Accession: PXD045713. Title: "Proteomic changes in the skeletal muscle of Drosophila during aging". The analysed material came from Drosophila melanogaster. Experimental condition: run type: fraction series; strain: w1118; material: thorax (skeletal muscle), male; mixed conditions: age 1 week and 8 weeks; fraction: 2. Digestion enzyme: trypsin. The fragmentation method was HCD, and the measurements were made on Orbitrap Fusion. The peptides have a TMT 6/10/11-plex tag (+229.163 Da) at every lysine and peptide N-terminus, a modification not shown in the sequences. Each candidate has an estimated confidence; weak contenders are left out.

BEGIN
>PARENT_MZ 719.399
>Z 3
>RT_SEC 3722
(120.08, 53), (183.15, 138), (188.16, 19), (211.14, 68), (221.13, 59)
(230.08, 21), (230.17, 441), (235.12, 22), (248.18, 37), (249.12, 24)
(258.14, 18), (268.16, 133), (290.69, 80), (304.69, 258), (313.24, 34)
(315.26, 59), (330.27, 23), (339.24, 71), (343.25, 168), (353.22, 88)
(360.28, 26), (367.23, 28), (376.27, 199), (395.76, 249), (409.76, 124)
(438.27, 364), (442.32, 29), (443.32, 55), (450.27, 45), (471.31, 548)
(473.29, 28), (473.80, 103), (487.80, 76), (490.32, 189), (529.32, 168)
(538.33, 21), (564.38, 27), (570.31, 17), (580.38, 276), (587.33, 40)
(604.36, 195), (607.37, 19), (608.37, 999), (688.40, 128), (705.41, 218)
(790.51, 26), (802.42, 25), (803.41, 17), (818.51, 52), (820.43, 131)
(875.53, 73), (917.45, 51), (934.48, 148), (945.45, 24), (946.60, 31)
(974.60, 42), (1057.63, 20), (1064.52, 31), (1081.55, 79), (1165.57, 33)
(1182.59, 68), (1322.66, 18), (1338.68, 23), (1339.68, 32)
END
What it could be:
  LQHPLGVTFNDTNNK: 99%
PTMs: only the fixed ones
Chemical formula: C90[13C]8H156N24[15N]2O28
Theoretical neutral mass: 2155.1791 Da
Share of listed intensity explained: 86%
Bonds covered: 14 of 14
Protein's organism: Drosophila melanogaster
Residues whose order the peaks leave open: none
Matched peaks: 120.08 is immonium F, 183.15 is int PL-CO, 211.14 is int PL, 221.13 is int TF-CO, 230.08 is int ND, 230.17 is tag ion, 235.12 is int HP, 249.12 is int TF, 258.14 is int GVT, 268.16 is int PLG, 304.69 is b3++, 315.26 is a1, 343.25 is b1, 353.22 is b4++, 367.23 is int PLGV, 376.27 is y1, 409.76 is b5++, 438.27 is b6++, 443.32 is a2, 471.31 is b2, 473.29 is y2-NH3, 487.80 is b7++, 490.32 is y2, 529.32 is b8-H2O++, 538.33 is b8++, 580.38 is a3, 587.33 is y3-NH3, 604.36 is y3, 608.37 is b3, 705.41 is y4, 790.51 is a5, 802.42 is y5-H2O, 803.41 is y5-NH3, 818.51 is b5, 820.43 is y5, 875.53 is b6, 917.45 is y6-NH3, 934.48 is y6, 946.60 is a7, 974.60 is b7, 1057.63 is b8-H2O, 1064.52 is y7-NH3, 1081.55 is y7, 1165.57 is y8-NH3, 1182.59 is y8, 1338.68 is y10, 1339.68 is y10 isotope